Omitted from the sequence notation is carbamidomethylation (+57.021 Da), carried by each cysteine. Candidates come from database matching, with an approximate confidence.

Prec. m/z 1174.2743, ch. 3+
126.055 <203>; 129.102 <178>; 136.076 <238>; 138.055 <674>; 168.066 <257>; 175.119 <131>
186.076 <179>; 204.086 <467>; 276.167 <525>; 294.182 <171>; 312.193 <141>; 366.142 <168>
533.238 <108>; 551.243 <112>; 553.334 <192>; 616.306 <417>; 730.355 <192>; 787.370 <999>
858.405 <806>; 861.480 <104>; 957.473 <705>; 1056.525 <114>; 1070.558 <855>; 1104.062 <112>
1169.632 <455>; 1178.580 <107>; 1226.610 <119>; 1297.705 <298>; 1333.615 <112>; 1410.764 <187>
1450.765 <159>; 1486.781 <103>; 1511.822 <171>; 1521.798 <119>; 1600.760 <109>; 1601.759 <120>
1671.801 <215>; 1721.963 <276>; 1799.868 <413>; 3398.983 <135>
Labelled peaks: 136.08 (imm Y) | 175.12 (y1) | 276.17 (y2) | 294.18 (int. PLT-H2O) | 312.19 (int. PLT) | 533.24 (b6-H2O) | 551.24 (b6) | 553.33 (int. PLTLQ) | 616.31 (y5) | 730.36 (y6) | 787.37 (y7) | 858.41 (y8) | 861.48 (y16++) | 957.47 (y9) | 1070.56 (y10) | 1104.06 (b23-NH3++) | 1169.63 (y11) | 1297.71 (y12) | 1333.62 (b14) | 1410.76 (y13) | 1511.82 (y14) | 1600.76 (b17) | 1601.76 (b17 isotope) | 1671.80 (b18) | 1721.96 (y16) | 1799.87 (b19)
Candidates:
#1 YSGATAASETLSGHGPLAQPLTLQVLVAGNPQDTR (99%)
Precursor error: +1.5 ppm | Explained intensity: 73% | From protein: A disintegrin and metalloproteinase with thrombospondin motifs 4 (ADAMTS4, O75173) | Observed mass: 3519.801 Da

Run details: Sample source (organism): Homo sapiens. Experimental condition: material: integrin adhesion complexes from keratinocytes; time: 72 h culture; extract: DTBP-crosslinked integrin adhesion complex isolation, in-gel trypsin digestion. Digestion of the proteins employed trypsin. MS instrument: Q Exactive HF.